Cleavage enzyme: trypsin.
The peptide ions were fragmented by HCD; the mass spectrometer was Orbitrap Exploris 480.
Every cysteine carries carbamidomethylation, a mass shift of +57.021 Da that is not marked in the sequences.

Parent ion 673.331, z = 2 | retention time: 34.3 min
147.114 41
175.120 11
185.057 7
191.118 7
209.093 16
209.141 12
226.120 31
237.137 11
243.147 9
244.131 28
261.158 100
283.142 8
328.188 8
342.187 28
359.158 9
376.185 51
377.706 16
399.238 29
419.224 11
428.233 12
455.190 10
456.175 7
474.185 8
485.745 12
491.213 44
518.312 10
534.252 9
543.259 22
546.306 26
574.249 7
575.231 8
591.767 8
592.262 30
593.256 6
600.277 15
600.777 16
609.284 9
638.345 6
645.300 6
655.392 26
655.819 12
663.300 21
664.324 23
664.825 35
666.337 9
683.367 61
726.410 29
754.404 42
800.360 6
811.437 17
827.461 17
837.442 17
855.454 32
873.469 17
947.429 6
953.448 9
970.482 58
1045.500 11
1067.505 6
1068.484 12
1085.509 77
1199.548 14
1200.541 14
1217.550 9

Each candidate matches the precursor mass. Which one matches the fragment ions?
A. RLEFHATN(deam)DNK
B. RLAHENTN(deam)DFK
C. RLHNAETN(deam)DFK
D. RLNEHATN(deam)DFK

Chosen: A (RLEFHATN(deam)DNK).

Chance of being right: 99%
Identified fragments:
m/z 147.114: y1
m/z 261.158: y2
m/z 376.185: y3
m/z 491.213: y4
m/z 592.262: y5
m/z 663.300: y6
m/z 800.360: y7
m/z 947.429: y8
m/z 399.238: b3
m/z 546.306: b4
m/z 683.367: b5
m/z 342.187: b5^2
m/z 754.404: b6
m/z 377.706: b6^2
m/z 855.454: b7
m/z 428.233: b7^2
m/z 970.482: b8
m/z 485.745: b8^2
m/z 1085.509: b9
m/z 543.259: b9^2
m/z 1199.548: b10
m/z 600.277: b10^2
m/z 243.147: y2-H2O
m/z 244.131: y2-NH3
m/z 359.158: y3-NH3
m/z 474.185: y4-NH3
m/z 574.249: y5-H2O
m/z 575.231: y5-NH3
m/z 666.337: b5-NH3
m/z 837.442: b7-H2O
m/z 419.224: b7-H2O^2
m/z 953.448: b8-NH3
m/z 1067.505: b9-H2O
m/z 1068.484: b9-NH3
m/z 534.252: b9-H2O^2
m/z 591.767: b10-NH3^2
m/z 518.312: a4
m/z 726.410: a6
m/z 827.461: a7
m/z 664.324: precursor-H2O^2
m/z 664.825: precursor-NH3^2
m/z 600.777: b10^2 isotope
m/z 1200.541: b10 isotope